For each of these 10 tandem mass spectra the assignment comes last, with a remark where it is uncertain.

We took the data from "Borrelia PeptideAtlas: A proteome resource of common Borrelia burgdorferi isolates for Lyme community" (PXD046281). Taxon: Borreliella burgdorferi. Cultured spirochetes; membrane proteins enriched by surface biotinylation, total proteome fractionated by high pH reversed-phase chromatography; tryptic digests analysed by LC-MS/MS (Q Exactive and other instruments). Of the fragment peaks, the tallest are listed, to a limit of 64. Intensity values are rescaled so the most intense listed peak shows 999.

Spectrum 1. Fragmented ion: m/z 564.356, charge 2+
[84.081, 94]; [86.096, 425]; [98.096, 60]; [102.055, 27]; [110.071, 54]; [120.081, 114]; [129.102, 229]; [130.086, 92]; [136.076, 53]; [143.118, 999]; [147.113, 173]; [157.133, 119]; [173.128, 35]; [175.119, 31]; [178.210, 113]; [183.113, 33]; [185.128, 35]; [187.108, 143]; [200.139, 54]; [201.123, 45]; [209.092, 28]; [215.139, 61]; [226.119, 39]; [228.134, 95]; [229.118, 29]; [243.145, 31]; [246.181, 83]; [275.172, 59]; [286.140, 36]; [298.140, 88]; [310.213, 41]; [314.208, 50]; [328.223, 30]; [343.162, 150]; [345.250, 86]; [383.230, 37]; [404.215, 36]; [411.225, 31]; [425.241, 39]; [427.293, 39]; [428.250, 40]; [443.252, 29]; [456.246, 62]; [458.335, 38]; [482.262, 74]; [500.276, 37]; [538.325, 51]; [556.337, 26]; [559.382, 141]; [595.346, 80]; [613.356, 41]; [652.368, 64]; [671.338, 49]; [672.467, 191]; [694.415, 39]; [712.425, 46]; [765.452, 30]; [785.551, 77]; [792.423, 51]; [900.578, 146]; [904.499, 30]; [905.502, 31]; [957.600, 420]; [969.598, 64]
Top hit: unidentified

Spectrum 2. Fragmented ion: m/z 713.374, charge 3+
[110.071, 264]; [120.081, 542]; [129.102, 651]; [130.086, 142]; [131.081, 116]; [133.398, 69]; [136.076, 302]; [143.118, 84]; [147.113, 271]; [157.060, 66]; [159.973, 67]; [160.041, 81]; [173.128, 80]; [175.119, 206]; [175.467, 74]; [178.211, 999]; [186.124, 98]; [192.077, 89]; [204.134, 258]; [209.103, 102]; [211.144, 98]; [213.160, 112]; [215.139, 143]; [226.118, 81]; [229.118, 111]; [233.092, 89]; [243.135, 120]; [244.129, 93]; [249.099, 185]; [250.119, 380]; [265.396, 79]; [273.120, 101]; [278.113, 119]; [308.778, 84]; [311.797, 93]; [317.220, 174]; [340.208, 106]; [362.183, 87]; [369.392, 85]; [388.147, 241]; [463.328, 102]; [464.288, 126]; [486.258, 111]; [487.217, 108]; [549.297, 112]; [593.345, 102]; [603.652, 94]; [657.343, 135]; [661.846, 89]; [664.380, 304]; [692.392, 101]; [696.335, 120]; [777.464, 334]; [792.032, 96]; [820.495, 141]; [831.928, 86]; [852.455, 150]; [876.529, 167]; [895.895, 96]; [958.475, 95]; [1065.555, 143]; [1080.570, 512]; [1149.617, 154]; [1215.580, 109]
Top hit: no reliable match

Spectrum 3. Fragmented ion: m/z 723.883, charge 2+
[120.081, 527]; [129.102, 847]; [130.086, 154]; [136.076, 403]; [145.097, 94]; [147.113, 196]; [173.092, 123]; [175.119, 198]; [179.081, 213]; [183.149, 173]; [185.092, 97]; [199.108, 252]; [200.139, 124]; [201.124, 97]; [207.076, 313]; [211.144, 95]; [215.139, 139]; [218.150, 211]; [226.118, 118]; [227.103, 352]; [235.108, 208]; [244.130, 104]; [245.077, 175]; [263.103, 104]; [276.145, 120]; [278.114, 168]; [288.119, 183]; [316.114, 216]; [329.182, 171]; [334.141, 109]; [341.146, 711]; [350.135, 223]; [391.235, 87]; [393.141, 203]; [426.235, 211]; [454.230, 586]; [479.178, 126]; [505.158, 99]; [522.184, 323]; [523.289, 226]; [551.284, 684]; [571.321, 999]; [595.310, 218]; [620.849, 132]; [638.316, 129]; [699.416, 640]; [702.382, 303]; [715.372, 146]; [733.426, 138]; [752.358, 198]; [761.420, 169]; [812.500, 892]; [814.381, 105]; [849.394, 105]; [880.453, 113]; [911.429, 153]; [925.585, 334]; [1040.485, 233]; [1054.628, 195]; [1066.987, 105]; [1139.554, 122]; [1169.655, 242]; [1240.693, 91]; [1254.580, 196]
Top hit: [Acetyl]-YADEIIKPGLER picked at isotope +1
Assignment confidence: 90%
Also possible: none close
Assigned peaks: y1 175.12 | y5 571.32 | y6 699.42 | y7 812.50 | y8 925.59 | y9 1054.63 | y10 1169.66 | y11 1240.69 | y11^2+ 620.85 | int(ADE) 316.11 | immonium Y 136.08

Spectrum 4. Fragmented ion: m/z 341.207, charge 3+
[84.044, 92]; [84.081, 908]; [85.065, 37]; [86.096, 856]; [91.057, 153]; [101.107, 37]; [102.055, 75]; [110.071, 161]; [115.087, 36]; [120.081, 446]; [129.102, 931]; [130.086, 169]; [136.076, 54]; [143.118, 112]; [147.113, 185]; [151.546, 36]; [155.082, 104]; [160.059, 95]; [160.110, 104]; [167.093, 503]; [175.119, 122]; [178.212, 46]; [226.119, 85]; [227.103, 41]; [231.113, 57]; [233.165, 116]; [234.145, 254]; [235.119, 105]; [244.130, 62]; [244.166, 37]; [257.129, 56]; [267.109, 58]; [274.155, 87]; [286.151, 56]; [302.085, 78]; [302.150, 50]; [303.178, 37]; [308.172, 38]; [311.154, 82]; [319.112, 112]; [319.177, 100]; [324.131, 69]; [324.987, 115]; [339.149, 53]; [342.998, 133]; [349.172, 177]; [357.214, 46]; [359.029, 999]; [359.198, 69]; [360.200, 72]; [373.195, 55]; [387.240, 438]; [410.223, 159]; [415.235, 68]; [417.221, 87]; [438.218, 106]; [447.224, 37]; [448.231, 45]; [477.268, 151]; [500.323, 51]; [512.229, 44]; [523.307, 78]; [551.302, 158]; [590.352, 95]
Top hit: no peptide assigned

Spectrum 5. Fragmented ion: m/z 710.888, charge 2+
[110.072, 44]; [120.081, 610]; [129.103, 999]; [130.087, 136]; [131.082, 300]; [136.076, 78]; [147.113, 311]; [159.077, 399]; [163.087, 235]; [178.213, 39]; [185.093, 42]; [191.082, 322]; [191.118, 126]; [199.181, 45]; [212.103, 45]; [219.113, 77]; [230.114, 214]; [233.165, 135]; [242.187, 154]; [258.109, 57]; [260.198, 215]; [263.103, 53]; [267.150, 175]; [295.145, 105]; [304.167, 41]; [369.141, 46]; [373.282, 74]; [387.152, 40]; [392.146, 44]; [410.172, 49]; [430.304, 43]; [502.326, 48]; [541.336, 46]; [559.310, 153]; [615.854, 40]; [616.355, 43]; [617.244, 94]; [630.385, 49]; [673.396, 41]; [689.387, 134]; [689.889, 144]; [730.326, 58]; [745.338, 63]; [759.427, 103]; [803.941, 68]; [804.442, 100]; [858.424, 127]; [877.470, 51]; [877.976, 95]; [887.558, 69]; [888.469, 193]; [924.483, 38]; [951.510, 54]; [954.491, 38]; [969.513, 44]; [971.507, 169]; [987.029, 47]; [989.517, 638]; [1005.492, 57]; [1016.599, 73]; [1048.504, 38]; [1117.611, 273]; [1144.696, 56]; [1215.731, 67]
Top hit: [Acetyl]-FLKTEEQELIK picked at isotope +1
Assignment confidence: 90%
Also possible: none close
Assigned peaks: y1 147.11 | y2 260.20 | y3 373.28 | y4 502.33 | y5 630.39 | y6 759.43 | y7 888.47 | y8 989.52 | y9 1117.61 | y9^2+ 559.31 | y10^2+ 615.85 | y1-H2O 129.10 | y1-NH3 130.09 | y2-H2O 242.19 | y8-H2O 971.51 | int(EEQ-H2O) 369.14 | int(EEQ) 387.15 | immonium F 120.08 | y10^2+ M+1 616.36

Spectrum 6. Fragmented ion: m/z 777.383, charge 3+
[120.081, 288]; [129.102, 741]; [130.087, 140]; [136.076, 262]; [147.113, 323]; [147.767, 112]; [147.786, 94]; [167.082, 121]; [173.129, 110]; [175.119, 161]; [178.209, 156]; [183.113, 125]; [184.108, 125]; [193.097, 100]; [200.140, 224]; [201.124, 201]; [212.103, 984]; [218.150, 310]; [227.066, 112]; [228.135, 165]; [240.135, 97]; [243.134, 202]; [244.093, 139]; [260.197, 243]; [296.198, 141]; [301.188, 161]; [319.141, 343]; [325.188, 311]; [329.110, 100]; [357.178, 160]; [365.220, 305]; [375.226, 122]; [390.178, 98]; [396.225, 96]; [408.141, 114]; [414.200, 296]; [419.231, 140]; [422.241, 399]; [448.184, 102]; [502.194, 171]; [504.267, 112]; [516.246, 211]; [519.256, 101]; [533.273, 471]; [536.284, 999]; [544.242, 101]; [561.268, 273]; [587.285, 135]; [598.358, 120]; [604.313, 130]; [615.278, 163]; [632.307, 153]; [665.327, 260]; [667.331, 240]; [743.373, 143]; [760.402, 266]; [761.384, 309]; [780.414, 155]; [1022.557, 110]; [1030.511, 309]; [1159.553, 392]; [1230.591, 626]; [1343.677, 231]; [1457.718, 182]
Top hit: KW[Oxidation]TGWVPN[Deamidated]IAESYLYEDIK picked at isotope +1
Assignment confidence: 55%
Also possible: KW[Oxidation]TGWVPNIAESYLYEDIK picked at isotope +2 (20%); KWTGW[Oxidation]VPNIAESYLYEDIK picked at isotope +2 (15%)
Assigned peaks under the best match: y1 147.11 | y2 260.20 | y3 375.23 | y4 504.27 | y5 667.33 | y6 780.41 | y8 1030.51 | y9 1159.55 | y10 1230.59 | y11 1343.68 | y1-H2O 129.10 | y1-NH3 130.09 | int(YED) 408.14 | immonium Y 136.08

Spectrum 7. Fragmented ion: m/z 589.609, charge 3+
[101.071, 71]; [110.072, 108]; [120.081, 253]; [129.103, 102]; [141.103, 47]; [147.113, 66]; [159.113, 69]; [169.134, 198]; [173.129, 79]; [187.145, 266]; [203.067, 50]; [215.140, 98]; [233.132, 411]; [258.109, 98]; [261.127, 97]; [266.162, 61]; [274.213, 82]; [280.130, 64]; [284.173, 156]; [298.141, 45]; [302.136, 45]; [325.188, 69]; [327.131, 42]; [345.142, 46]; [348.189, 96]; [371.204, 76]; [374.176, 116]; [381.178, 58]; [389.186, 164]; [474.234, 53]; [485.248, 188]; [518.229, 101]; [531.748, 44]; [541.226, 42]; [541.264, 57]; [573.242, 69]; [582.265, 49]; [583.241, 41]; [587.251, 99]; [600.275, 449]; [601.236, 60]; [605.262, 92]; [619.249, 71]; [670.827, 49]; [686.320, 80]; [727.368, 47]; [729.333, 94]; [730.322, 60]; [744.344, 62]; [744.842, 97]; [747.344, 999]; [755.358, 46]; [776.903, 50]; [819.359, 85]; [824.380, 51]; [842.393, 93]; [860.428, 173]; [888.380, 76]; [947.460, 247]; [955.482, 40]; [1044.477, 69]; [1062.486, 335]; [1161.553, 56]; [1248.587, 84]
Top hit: M[Oxidation]LQESVDSLFDNSHK picked at isotope +1
Assignment confidence: 99%
Also possible: none close
Assigned peaks: y1 147.11 | y2 284.17 | y3 371.20 | y4 485.25 | y5 600.28 | y6 747.34 | y6^2+ 374.18 | y7 860.43 | y8 947.46 | y8^2+ 474.23 | y9 1062.49 | y9^2+ 531.75 | y10 1161.55 | y11 1248.59 | b2 261.13 | b3 389.19 | b4 518.23 | b5 605.26 | b7 819.36 | y1-H2O 129.10 | y2-H2O 266.16 | y5-H2O 582.27 | y6-H2O 729.33 | y6-NH3 730.32 | y9-H2O 1044.48 | y13-H2O^2+ 744.34 | y13-NH3^2+ 744.84 | b3-CH4SO 325.19 | b5-CH4SO 541.26 | b5-H2O 587.25 | b6-H2O 686.32 | b7-CH4SO 755.36 | b8-CH4SO 842.39 | b8-H2O 888.38 | b9-CH4SO 955.48 | a2 233.13 | int(DS) 203.07 | int(QE) 258.11 | int(SVD) 302.14 | int(QES-H2O) 327.13 | int(QES) 345.14 | int(SLF) 348.19 | immonium Q 101.07 | immonium H 110.07 | immonium F 120.08

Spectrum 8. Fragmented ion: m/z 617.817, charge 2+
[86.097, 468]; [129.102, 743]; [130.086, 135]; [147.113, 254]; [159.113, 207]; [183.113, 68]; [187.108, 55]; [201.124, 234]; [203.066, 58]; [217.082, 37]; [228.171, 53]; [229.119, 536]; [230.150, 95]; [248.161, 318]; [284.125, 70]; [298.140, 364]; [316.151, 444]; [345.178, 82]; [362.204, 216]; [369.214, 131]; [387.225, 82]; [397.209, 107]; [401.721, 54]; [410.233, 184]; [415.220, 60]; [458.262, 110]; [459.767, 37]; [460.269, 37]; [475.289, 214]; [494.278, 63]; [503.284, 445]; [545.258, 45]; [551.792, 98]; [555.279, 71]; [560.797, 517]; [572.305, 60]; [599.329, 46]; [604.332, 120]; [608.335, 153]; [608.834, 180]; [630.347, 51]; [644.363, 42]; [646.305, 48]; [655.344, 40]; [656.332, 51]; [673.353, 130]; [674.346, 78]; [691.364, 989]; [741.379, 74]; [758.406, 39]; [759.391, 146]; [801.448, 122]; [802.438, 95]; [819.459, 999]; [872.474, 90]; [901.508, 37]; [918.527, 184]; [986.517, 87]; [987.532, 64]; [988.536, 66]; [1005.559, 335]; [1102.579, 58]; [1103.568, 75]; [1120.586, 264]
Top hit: not identified

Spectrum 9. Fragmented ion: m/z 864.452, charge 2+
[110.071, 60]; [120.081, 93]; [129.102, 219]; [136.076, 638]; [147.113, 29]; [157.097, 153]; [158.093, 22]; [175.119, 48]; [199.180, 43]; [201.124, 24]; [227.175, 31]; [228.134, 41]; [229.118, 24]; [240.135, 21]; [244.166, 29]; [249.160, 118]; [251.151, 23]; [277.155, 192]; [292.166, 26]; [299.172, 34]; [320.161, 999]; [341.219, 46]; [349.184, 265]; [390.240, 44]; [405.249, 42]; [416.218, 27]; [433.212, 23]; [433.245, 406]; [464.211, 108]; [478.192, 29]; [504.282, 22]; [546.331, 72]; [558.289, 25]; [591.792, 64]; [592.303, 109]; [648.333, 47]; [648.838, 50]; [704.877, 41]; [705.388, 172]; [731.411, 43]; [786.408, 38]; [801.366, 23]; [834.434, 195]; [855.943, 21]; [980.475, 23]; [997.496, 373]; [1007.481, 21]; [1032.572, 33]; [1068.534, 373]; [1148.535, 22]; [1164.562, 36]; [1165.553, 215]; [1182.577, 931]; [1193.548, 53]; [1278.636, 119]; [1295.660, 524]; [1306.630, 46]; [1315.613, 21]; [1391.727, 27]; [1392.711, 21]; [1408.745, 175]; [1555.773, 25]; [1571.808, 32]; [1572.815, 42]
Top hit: [Acetyl]-LYLINAYEIKDSSR picked at isotope +1
Assignment confidence: 99%
Also possible: none close
Assigned peaks: y1 175.12 | y3 349.18 | y4 464.21 | y5 592.30 | y6 705.39 | y7 834.43 | y8 997.50 | y9 1068.53 | y10 1182.58 | y10^2+ 591.79 | y11 1295.66 | y11^2+ 648.33 | y12 1408.75 | y12^2+ 704.88 | y13 1571.81 | y13^2+ 786.41 | y1-NH3 158.09 | y8-NH3 980.48 | y10-H2O 1164.56 | y10-NH3 1165.55 | y11-NH3 1278.64 | y12-NH3 1391.73 | int(LI-CO) 199.18 | int(LI) 227.18 | int(IN) 228.13 | int(YL-CO) 249.16 | int(YL) 277.16 | int(INA) 299.17 | int(LIN) 341.22 | int(YLI) 390.24 | int(NAYE) 478.19 | int(YLIN) 504.28 | immonium Y 136.08 | y11^2+ M+1 648.84 | y12-NH3 M+1 1392.71 | y13 M+1 1572.82

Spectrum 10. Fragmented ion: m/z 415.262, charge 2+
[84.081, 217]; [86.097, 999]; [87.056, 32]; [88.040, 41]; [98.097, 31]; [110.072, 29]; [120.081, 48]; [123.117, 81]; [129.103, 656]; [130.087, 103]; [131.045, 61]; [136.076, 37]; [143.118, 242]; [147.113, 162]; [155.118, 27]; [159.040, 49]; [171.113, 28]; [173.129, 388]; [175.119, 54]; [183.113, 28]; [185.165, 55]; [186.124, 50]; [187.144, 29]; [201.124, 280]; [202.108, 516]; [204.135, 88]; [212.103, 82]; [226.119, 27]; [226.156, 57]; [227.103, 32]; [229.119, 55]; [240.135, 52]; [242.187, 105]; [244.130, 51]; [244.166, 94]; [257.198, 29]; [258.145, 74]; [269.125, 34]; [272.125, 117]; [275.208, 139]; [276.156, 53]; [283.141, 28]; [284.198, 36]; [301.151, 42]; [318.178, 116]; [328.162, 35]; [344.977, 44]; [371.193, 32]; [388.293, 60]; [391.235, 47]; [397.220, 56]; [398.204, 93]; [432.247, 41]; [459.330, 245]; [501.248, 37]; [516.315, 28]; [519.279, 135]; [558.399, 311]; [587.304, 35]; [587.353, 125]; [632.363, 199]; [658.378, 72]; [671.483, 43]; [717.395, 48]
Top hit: [Acetyl]-DIVALKK picked at isotope +1
Assignment confidence: 90%
Also possible: none close
Assigned peaks: y1 147.11 | y2 275.21 | y3 388.29 | y4 459.33 | y5 558.40 | y6 671.48 | y1-H2O 129.10 | y1-NH3 130.09 | y2-H2O 257.20 | int(IVA) 284.20 | immonium K-NH3 84.08 | immonium L/I 86.10 | immonium D 88.04